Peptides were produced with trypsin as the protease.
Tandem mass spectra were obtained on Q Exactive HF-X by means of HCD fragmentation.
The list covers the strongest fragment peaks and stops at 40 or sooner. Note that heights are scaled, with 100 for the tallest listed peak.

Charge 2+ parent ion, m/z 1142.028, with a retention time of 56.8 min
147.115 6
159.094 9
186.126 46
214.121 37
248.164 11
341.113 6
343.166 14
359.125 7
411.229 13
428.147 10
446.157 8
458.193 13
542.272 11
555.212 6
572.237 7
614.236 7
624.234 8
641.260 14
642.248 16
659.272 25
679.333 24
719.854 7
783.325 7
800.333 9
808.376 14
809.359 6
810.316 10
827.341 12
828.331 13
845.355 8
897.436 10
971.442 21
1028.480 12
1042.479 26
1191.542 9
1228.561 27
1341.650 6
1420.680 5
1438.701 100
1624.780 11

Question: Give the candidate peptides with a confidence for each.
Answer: NVEDNSWPIWAYEHMYTK 99%

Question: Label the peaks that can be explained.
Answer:
* 147.115 = y1
* 159.094 = Imm-W
* 186.126 = a2
* 214.121 = b2
* 248.164 = y2
* 341.113 = int. EDN-H2O
* 343.166 = b3
* 359.125 = int. EDN
* 411.229 = y3
* 446.157 = int. EDNS
* 458.193 = b4
* 542.272 = y4
* 555.212 = b5-NH3
* 572.237 = b5
* 641.260 = b6-H2O
* 642.248 = b6-NH3
* 659.272 = b6
* 679.333 = y5
* 719.854 = y11++
* 808.376 = y6
* 827.341 = b7-H2O
* 828.331 = b7-NH3
* 845.355 = b7
* 971.442 = y7
* 1042.479 = y8
* 1228.561 = y9
* 1341.650 = y10
* 1420.680 = y11-H2O
* 1438.701 = y11
* 1624.780 = y12

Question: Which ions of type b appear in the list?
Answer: b2, b3, b4, b5, b6 and b7.

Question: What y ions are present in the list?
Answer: y1, y2, y3, y4, y5, y6, y7, y8, y9, y10, y11 and y12.

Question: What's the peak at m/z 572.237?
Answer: m/z 572.237 is identified as b5, representing the first 5 residues (NVEDN), charge 1+.